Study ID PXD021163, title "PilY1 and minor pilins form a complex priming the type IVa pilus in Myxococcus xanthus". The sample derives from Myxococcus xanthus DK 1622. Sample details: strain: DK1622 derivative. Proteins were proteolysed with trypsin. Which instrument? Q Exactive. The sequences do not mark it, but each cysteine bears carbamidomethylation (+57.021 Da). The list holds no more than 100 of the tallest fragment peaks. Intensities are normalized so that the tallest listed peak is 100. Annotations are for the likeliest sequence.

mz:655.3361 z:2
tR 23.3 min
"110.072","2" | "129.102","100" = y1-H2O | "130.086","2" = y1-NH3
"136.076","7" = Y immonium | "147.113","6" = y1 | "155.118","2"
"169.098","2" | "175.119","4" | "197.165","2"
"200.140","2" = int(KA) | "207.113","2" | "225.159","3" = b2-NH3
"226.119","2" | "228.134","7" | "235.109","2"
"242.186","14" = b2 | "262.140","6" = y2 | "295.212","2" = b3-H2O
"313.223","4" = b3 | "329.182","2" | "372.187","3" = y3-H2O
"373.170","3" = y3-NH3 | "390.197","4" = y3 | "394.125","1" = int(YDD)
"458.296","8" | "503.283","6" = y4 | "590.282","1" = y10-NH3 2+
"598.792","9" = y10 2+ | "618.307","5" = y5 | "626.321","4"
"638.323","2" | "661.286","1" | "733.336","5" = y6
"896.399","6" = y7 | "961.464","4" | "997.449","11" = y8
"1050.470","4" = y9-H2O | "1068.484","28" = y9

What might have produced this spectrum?
LKATYDDLQDK
Probability correct: 99%

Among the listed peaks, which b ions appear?
b2 and b3.

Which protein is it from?
Chemotaxis MotB protein (MXAN_7037, Q1CWS3), residues 113 to 123.

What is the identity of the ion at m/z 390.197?
m/z 390.197 is y3: the last 3 residues (QDK), charge 1+.

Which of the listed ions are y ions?
y1, y2, y3, y4, y5, y6, y7, y8, y9 and y10.